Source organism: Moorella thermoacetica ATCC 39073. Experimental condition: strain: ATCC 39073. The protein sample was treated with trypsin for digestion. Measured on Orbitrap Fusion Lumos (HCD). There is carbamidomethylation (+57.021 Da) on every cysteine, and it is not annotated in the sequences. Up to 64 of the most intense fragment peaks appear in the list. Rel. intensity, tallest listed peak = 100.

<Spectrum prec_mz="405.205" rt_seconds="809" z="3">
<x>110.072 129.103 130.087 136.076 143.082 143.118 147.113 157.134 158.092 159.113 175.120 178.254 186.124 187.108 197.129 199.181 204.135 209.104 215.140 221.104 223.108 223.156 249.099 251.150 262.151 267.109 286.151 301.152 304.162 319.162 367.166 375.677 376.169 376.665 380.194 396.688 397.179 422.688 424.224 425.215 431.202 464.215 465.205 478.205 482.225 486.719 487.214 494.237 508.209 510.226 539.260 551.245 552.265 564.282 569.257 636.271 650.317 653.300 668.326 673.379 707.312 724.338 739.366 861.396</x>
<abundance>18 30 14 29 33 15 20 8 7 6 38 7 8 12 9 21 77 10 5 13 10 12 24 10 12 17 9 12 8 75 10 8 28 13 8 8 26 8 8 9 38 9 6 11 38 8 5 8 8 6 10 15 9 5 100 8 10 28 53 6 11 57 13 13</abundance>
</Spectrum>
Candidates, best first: {"LAETCANHLGK": 0.90}
Monoisotopic mass: 1212.5921 Da; Cleavages seen: 3 of 10; Observed mass: 1212.593 Da; Residues whose order the peaks leave open: L1-H8
Ions assigned:
| m/z | ion |
|---|---|
| 110.072 | Imm-H |
| 129.103 | y1-H2O |
| 130.087 | y1-NH3 |
| 147.113 | y1 |
| 157.134 | a2 |
| 159.113 | y3^2 |
| 186.124 | y2-H2O |
| 187.108 | y2-NH3 |
| 204.135 | y2 |